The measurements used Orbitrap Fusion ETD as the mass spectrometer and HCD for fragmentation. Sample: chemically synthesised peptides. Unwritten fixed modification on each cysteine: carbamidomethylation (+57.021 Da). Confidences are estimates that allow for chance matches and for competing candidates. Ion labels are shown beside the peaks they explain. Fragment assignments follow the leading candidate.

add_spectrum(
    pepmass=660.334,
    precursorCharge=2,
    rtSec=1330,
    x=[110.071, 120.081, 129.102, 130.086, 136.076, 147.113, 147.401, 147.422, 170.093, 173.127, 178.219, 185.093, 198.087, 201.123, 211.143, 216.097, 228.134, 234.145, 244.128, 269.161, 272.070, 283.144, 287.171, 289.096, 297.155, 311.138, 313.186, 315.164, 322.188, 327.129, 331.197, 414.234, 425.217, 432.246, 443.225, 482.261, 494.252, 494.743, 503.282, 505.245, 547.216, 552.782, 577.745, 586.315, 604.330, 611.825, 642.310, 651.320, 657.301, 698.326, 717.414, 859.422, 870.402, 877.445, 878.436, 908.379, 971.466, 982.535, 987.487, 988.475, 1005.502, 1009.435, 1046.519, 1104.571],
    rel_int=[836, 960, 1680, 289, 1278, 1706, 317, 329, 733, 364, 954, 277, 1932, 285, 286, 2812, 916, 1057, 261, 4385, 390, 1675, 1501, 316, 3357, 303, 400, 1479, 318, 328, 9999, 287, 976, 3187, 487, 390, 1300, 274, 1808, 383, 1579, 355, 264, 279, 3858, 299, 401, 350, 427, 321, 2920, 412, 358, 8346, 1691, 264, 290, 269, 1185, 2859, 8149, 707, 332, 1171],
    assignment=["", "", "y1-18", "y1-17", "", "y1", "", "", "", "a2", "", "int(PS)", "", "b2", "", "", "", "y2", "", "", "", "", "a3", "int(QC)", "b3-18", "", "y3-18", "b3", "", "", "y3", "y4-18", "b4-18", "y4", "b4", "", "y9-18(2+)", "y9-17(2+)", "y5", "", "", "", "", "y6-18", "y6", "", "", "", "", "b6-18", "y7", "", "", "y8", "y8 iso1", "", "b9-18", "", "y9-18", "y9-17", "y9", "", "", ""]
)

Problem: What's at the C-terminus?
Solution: Lysine, symbol K.

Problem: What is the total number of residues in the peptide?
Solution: The peptide is 12 residues long.

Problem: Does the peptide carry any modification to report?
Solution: Nope.

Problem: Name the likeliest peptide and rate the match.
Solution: {"TVNQCLTATPSK": "high"}

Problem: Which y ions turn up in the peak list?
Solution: y1, y2, y3, y4, y5, y6, y7, y8 and y9.

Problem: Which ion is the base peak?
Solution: The ion observed at m/z 331.197 is y3. It represents the last 3 residues (PSK), charge 1+.

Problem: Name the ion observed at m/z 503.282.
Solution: m/z 503.282 is y5: the last 5 residues (ATPSK), charge 1+.